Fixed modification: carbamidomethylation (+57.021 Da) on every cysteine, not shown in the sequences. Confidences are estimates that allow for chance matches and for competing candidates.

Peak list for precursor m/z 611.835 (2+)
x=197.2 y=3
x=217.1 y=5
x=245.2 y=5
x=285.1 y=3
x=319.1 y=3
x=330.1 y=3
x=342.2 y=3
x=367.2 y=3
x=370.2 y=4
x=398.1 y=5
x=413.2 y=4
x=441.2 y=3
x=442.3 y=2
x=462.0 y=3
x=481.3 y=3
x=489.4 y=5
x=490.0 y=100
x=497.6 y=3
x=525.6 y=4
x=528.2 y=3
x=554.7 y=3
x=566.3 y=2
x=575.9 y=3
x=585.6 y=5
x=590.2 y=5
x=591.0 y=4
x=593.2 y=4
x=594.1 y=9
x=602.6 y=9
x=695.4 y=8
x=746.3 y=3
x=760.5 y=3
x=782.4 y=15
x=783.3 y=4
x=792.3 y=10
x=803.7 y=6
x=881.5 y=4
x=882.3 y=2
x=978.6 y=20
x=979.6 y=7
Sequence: DEPVSTNLLTK[Label:13C(6)] (near certain, 99%)
Elemental formula: C46[13C]6H89N13O20; Explained intensity: 66%; Bond coverage: 5 of 10
Identified fragments:
m/z 217.1: a2+
m/z 245.2: b2+
m/z 342.2: b3+
m/z 367.2: y3+
m/z 413.2: a4+
m/z 441.2: b4+
m/z 490.0: y9++
m/z 528.2: b5+
m/z 602.6: parent-H2O++
m/z 695.4: y6+
m/z 782.4: y7+
m/z 783.3: y7+ 13C
m/z 881.5: y8+
m/z 882.3: y8+ 13C
m/z 978.6: y9+
m/z 979.6: y9+ 13C

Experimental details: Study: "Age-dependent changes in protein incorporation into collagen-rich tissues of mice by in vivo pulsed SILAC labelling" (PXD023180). Species: Mus musculus. Experimental condition: treatment: pulsed SILAC heavy lysine diet. Proteins were subjected to digestion with trypsin. The fragmentation method was CID. Fragment masses are of low resolution, good to about 0.5 m/z.